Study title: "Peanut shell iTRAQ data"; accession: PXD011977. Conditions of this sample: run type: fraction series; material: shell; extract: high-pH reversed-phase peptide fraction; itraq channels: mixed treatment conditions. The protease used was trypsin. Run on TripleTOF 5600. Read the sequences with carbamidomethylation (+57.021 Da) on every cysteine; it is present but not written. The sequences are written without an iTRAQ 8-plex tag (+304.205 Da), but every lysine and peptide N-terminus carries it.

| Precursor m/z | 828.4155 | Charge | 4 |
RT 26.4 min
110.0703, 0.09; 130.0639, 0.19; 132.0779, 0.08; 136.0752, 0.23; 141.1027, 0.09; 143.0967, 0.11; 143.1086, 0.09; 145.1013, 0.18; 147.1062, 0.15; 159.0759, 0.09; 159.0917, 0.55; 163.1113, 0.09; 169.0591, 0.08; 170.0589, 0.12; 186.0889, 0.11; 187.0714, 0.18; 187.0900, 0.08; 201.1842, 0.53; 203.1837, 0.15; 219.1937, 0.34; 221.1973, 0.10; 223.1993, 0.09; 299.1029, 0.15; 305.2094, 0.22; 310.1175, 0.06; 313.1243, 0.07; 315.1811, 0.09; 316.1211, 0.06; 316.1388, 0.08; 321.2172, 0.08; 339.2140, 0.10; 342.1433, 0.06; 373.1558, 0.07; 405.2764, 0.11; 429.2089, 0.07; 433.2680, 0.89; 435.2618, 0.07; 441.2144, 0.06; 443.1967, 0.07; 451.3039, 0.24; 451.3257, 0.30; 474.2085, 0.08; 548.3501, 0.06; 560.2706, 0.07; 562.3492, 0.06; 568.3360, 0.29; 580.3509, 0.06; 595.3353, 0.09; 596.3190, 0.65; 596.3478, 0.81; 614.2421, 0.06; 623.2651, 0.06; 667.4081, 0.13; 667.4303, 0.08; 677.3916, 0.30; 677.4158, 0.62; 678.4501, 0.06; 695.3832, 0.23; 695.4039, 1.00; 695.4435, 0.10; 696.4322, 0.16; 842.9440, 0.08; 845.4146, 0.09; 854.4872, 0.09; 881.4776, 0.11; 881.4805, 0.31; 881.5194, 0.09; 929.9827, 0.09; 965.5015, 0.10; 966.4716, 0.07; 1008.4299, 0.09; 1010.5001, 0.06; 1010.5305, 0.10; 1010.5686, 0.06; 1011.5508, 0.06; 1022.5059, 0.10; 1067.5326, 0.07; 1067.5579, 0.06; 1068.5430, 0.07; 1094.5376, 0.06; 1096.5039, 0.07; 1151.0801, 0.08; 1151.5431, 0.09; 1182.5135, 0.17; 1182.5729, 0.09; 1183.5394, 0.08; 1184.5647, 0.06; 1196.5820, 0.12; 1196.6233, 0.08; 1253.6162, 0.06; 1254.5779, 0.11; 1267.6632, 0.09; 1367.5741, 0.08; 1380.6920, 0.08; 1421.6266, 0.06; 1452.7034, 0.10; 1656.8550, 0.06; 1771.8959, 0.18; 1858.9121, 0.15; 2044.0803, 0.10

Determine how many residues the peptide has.
It has 23 residues.

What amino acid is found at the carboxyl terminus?
It is lysine (K).

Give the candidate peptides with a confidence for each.
QYVWEGEANASSYTIREETDPEK
P(correct): 99%

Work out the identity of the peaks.
695.40 [b3] | 433.27 [b1] | 677.42 [y3] | 159.09 [W immonium] | 881.48 [b4] | 451.33 [y1] | 677.39 [b3-H2O] | 568.34 [a2] | 136.08 [Y immonium] | 1771.90 [y12] | 187.07 [int. EG] | 1858.91 [y13] | 667.41 [a3] | 1196.58 [b7] | 405.28 [a1] | 186.09 [int. AN] | 1010.53 [b5] | 339.21 [y3(2+)] | 965.50 [y14(2+)] | 1022.51 [y15(2+)] | 1452.70 [b10] | 929.98 [y13(2+)] | 159.08 [int. AS] | 1151.08 [y18(2+)] | 842.94 [y11(2+)] | 580.35 [y2] | 1067.56 [b6] | 562.35 [y2-H2O]